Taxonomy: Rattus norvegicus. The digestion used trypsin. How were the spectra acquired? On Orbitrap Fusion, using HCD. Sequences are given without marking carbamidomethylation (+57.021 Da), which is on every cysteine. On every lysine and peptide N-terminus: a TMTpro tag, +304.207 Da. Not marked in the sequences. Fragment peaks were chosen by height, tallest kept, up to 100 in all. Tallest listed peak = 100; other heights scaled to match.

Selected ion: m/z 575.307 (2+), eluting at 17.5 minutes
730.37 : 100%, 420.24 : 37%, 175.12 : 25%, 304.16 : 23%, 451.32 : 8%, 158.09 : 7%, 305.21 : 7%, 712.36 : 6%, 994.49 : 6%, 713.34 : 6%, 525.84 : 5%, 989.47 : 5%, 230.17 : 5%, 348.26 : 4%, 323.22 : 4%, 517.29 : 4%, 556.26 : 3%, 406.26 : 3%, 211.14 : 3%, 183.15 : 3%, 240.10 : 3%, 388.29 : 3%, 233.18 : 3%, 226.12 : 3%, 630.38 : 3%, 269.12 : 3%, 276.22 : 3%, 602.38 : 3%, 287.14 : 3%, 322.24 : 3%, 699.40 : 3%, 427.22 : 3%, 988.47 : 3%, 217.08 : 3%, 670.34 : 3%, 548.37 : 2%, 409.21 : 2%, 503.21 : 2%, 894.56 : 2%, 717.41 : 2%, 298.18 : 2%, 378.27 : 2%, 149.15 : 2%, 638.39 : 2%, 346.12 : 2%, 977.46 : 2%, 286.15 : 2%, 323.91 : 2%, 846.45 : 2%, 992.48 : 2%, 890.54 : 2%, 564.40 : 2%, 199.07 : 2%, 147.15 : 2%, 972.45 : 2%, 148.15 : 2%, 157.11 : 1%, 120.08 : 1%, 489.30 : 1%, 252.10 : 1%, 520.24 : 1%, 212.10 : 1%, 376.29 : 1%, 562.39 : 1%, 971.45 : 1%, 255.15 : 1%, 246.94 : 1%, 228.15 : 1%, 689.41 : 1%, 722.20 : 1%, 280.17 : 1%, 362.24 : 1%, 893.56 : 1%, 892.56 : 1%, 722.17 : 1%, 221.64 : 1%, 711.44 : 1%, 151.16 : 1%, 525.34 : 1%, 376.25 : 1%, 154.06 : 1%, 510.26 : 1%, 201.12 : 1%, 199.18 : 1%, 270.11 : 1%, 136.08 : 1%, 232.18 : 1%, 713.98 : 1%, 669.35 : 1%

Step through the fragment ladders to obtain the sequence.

Precursor m/z 575.307 at 2+ works out to 1148.599 Da neutral mass.

The y series goes from the C-terminus, and its starting value is water plus a proton (19.018):
y1 175.12: +156.10 = R
y2 304.16: +129.04 = E
y4 520.24: +216.08 = maybe D + T, or E + S; order not shown
y6 730.37: +210.13 = maybe L/I + P; order not shown
From the last y ion up to MH+: 419.24 = D with the terminal +304.21

From the N-terminus, the b series, with one proton (1.007) as its origin:
b1 420.24: +419.23 = D with the terminal +304.21
b2 517.29: +97.05 = P
b3 630.38: +113.09 = L/I
b4 717.41: +87.03 = S
b5 846.45: +129.04 = E
Between the last b ion and the whole peptide (MH+ - H2O): 285.15 = maybe E + R, or V + W; order not shown

The peptide assignment is DPLSEER, for which the calculated mass is 1148.600 Da. The ladders do not distinguish L from I.

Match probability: 95%
Peak labels:
y1-H2O	157.11
y1-NH3	158.09
y1	175.12
internal PL-CO	183.15
internal SE-H2O	199.07
internal LS	201.12
internal PL	211.14
internal SE	217.08
internal PLS-H2O	280.17
y2-H2O	286.15
y2-NH3	287.14
internal PLS	298.18
y2	304.16
intact tag	305.21
internal SEE	346.12
b1	420.24
internal PLSE	427.22
a2	489.30
y4-NH3	503.21
b2	517.29
y4	520.24
internal PLSEE	556.26
a3	602.38
b3	630.38
a4	689.41
b4-H2O	699.40
y6-H2O	712.36
y6-NH3	713.34
b4	717.41
y6	730.37
b5	846.45